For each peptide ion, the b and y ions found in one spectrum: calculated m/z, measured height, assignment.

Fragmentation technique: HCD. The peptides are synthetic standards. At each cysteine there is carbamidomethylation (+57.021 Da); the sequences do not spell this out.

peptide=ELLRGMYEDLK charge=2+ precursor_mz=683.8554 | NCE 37
	[147.113:39] "y1"
	[243.134:6] "b2"
	[260.197:29] "y2"
	[375.224:4] "y3"
	[512.319:6] "b4"
	[700.381:7] "b6"
	[863.444:8] "b7"
	[992.487:12] "b8"
	[1107.514:100] "b9"
	[1220.598:3] "b10"

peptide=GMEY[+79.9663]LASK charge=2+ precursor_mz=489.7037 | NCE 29
	[147.113:6] "y1"
	[189.069:22] "b2"
	[234.145:17] "y2"
	[305.182:14] "y3"
	[318.112:3] "b3"
	[395.673:2] "y6(2+)"
	[418.266:14] "y4"
	[461.193:13] "y7(2+)"
	[561.141:3] "b4"
	[661.296:36] "y5"
	[790.338:100] "y6"

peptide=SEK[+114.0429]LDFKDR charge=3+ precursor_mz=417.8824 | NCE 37
	[175.119:79] "y1"
	[209.624:5] "y3(2+)"
	[217.082:15] "b2"
	[230.114:1] "b3(2+)"
	[283.158:66] "y4(2+)"
	[290.146:74] "y2"
	[340.672:8] "y5(2+)"
	[397.214:9] "y6(2+)"
	[418.241:100] "y3"
	[459.220:8] "b3"
	[518.283:3] "y7(2+)"
	[565.309:77] "y4"
	[572.304:1] "b4"
	[680.336:83] "y5"
	[793.420:56] "y6"

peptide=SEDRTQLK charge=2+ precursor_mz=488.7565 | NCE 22
	[147.113:52] "y1"
	[217.082:7] "b2"
	[260.197:21] "y2"
	[323.206:23] "y5(2+)"
	[332.109:7] "b3"
	[359.162:14] "b6(2+)"
	[380.719:100] "y6(2+)"
	[415.704:4] "b7(2+)"
	[645.404:8] "y5"
	[717.316:44] "b6"
	[760.431:5] "y6"
	[830.400:89] "b7"

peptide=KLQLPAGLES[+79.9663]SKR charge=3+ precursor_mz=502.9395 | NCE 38
	[175.119:67] "y1"
	[242.186:11] "b2"
	[290.694:7] "b5(2+)"
	[303.214:10] "y2"
	[370.245:20] "b3"
	[390.246:21] "y3"
	[475.787:11] "b9(2+)"
	[483.329:100] "b4"
	[512.745:7] "y9(2+)"
	[708.440:44] "b7"
	[856.392:8] "y7"
	[1024.482:5] "y9"

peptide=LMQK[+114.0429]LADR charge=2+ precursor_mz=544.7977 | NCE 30
	[175.119:19] "y1"
	[245.132:18] "b2"
	[290.146:15] "y2"
	[358.706:2] "y5(2+)"
	[361.183:30] "y3"
	[373.190:9] "b3"
	[422.735:27] "y6(2+)"
	[474.267:44] "y4"
	[488.256:51] "y7(2+)"
	[615.328:8] "b4"
	[716.405:56] "y5"
	[728.412:5] "b5"
	[799.449:3] "b6"
	[844.464:100] "y6"
	[914.476:3] "b7"
	[975.504:25] "y7"

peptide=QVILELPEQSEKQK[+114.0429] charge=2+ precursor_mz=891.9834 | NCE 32
	[228.134:40] "b2"
	[341.218:30] "b3"
	[454.302:7] "b4"
	[517.309:19] "y3"
	[544.273:6] "y8(2+)"
	[583.345:13] "b5"
	[600.815:3] "y9(2+)"
	[646.352:7] "y4"
	[696.429:3] "b6"
	[733.384:14] "y5"
	[861.442:8] "y6"
	[990.485:6] "y7"
	[1087.538:100] "y8"
	[1200.622:22] "y9"
	[1329.664:15] "y10"
	[1442.749:12] "y11"
	[1555.833:7] "y12"

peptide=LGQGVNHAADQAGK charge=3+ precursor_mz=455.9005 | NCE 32
	[147.113:20] "y1"
	[171.113:34] "b2"
	[204.134:52] "y2"
	[259.632:4] "y5(2+)"
	[275.171:29] "y3"
	[295.151:2] "y6(2+)"
	[299.171:5] "b3"
	[356.193:1] "b4"
	[399.199:25] "y8(2+)"
	[403.230:25] "y4"
	[456.220:31] "y9(2+)"
	[482.236:1] "b10(2+)"
	[505.754:7] "y10(2+)"
	[518.257:18] "y5"
	[534.265:64] "y11(2+)"
	[581.784:6] "b12(2+)"
	[589.294:54] "y6"
	[598.294:7] "y12(2+)"
	[610.294:6] "b13(2+)"
	[626.805:100] "y13(2+)"
	[660.331:44] "y7"
	[797.390:18] "y8"
	[911.433:16] "y9"
	[1010.501:1] "y10"
	[1067.523:7] "y11"

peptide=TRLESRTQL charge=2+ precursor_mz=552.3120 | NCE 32
	[132.102:7] "y1"
	[258.156:26] "b2"
	[260.160:7] "y2"
	[361.208:4] "y3"
	[371.240:3] "b3"
	[372.212:27] "b6(2+)"
	[422.735:17] "b7(2+)"
	[486.765:30] "b8(2+)"
	[500.283:49] "b4"
	[501.788:19] "y8(2+)"
	[517.309:6] "y4"
	[587.315:13] "b5"
	[604.341:63] "y5"
	[733.384:36] "y6"
	[844.464:3] "b7"
	[846.468:100] "y7"

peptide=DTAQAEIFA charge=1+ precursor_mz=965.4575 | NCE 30
	[217.082:24] "b2"
	[237.123:21] "y2"
	[288.119:16] "b3"
	[416.178:46] "b4"
	[487.215:85] "b5"
	[616.257:100] "b6"
	[729.341:20] "b7"

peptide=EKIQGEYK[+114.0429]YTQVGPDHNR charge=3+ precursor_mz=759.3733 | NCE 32
	[175.119:6] "y1"
	[258.145:9] "b2"
	[289.162:6] "y2"
	[319.654:6] "y5(2+)"
	[348.165:10] "y6(2+)"
	[371.229:16] "b3"
	[397.699:5] "y7(2+)"
	[426.221:38] "y3"
	[499.287:4] "b4"
	[512.252:4] "y9(2+)"
	[541.248:4] "y4"
	[556.309:2] "b5"
	[593.784:2] "y10(2+)"
	[638.300:28] "y5"
	[677.836:2] "b10(2+)"
	[685.352:3] "b6"
	[695.322:100] "y6"
	[714.853:5] "y11(2+)"
	[794.390:43] "y7"
	[796.384:8] "y12(2+)"
	[848.415:5] "b7"
	[889.416:13] "y14(2+)"
	[922.449:20] "y8"
	[953.446:5] "y15(2+)"
	[1009.988:11] "y16(2+)"
	[1023.497:24] "y9"
	[1090.553:5] "b8"
	[1186.560:15] "y10"
	[1428.698:3] "y11"